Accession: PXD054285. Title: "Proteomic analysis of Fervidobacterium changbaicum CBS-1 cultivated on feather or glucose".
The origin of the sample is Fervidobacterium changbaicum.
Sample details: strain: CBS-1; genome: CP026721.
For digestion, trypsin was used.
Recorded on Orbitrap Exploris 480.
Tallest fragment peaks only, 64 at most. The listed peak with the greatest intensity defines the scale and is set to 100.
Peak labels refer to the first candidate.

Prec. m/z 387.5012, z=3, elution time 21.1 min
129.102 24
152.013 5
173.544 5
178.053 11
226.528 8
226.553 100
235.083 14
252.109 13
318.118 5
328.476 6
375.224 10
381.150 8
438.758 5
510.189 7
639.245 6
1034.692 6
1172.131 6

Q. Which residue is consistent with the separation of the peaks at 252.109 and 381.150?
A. Spacing 129.041 -> glutamate (E), residue mass 129.043.

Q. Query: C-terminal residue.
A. L/I (leucine or isoleucine).

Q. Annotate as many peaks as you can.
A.
- y3, 375.22
- b2, 252.11
- b3, 381.15
- b4, 510.19
- b5, 639.25
- b2-NH3, 235.08

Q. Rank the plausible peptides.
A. NHEEEM(ox)KDL 99%

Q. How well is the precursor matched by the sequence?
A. The deviation from the calculated m/z of 387.5011 is +0.2 ppm.

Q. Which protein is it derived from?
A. Keratin, type I cytoskeletal 10 (KRT10, P13645, Homo sapiens), residues 286 to 294.

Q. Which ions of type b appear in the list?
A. b2, b3, b4 and b5.

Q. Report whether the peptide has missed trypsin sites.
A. Yes: after K7 (1 in all).